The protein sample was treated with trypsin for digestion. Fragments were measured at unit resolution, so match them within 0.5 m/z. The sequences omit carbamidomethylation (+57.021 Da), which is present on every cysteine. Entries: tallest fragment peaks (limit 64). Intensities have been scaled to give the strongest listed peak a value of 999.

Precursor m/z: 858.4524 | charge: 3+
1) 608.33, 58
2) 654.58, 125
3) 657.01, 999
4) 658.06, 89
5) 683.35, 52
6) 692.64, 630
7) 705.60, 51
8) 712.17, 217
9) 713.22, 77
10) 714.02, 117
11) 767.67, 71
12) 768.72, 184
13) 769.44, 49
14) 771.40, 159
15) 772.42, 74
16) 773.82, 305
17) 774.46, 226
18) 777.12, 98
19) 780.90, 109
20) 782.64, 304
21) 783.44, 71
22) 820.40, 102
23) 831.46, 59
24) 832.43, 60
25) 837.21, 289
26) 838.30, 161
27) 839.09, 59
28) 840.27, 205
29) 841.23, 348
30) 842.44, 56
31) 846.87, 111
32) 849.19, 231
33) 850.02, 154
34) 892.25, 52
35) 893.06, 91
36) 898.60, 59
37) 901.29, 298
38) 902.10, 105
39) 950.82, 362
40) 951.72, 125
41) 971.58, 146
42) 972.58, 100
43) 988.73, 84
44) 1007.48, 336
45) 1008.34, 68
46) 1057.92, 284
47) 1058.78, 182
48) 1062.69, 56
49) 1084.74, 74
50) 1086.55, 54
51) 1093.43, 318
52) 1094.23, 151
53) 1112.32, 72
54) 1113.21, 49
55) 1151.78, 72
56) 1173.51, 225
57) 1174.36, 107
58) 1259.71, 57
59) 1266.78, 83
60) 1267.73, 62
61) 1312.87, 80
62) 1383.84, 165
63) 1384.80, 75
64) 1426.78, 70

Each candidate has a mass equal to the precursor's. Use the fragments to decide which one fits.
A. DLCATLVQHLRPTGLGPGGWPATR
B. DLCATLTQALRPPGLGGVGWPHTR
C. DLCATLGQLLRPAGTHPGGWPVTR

A, i.e. DLCATLVQHLRPTGLGPGGWPATR. Tally of matched b and y ions: 17 for A, 5 for B and 10 for C.

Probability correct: 0.99
Annotated peaks:
* 654.58 = b11++
* 712.17 = y14++
* 768.72 = y15++
* 782.64 = y22+++
* 837.21 = y16++
* 841.23 = y8+
* 901.29 = b8+
* 902.10 = b8+ iso1
* 950.82 = y18++
* 1007.48 = y19++
* 1057.92 = y20++
* 1093.43 = y21++
* 1173.51 = y22++